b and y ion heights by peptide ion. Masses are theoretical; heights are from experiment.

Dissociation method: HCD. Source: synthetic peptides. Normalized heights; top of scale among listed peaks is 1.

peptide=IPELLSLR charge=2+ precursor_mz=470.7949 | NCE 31
(175.119, 0.08) y1
(211.144, 0.06) b2
(244.663, 0.01) y4++
(288.203, 0.03) y2
(340.187, 0.13) b3
(365.727, 0.01) y6++
(375.235, 0.11) y3
(414.253, 1.00) y7++
(488.319, 0.19) y4
(601.403, 0.40) y5
(730.446, 0.37) y6
(827.499, 0.29) y7

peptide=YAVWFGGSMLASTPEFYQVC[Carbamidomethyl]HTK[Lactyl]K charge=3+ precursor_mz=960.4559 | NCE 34
(147.113, 0.16) y1
(235.108, 1.00) b2
(334.176, 0.35) b3
(347.229, 0.22) y2
(448.277, 0.10) y3
(520.255, 0.15) b4
(585.336, 0.13) y4
(667.324, 0.05) b5
(724.345, 0.05) b6

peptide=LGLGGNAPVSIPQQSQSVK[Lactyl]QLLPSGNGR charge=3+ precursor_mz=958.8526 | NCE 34
(171.113, 0.03) b2
(175.119, 0.14) y1
(232.140, 0.04) y2
(294.148, 0.03) y6++
(403.205, 0.03) y4
(490.237, 0.04) y5
(583.320, 0.06) b7
(587.290, 1.00) y6
(680.373, 0.02) b8
(700.374, 0.26) y7
(779.441, 0.08) b9
(813.458, 0.12) y8
(866.473, 0.04) b10
(941.516, 0.14) y9
(979.557, 0.14) b11
(1141.632, 0.19) y10
(1240.701, 0.05) y11
(1327.733, 0.10) y12
(1455.791, 0.03) y13
(1542.823, 0.05) y14